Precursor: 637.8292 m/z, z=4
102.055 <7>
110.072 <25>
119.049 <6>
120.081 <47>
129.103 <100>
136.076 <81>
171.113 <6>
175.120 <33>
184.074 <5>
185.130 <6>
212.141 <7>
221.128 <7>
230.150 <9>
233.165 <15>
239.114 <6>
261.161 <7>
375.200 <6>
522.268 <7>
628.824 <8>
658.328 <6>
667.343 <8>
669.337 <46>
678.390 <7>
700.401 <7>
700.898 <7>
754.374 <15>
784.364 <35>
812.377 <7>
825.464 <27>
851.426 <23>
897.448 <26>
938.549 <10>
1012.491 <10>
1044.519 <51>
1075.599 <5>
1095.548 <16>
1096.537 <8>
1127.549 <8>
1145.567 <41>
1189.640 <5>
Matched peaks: y1 +R = 175.120, y5 = 678.390, y6 +F = 825.464, y7 +L = 938.549, y8 +H = 1075.599, y9 +N = 1189.640, y11^2+ +PI = 700.401, E immonium = 102.055, H immonium = 110.072, F immonium = 120.081, Y immonium = 136.076, y11^2+ iso1 = 700.898
Candidates, best first:
1. YGDEEALQKDPINHLFQLYVR (very likely)
PTMs: none
Elemental formula: C116H174N30O35
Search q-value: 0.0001
Source protein: arginine--tRNA ligase (NCU08195, Q7S3P2)
Location: 316-336
Neutral mass: 2547.288 Da
Order not fixed by the main ion series: Y1-D10, P11-I12, Q17-V20

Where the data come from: Sample organism: Neurospora crassa. Experimental condition: strain: FGSC 2489; genotype: wild type; medium: Vogel's salts, pre-grown on 2% sucrose; treatment: D-xylose; dose: 2 mM; time: 2 minute. Proteolytic enzyme: trypsin. Measured on Q Exactive.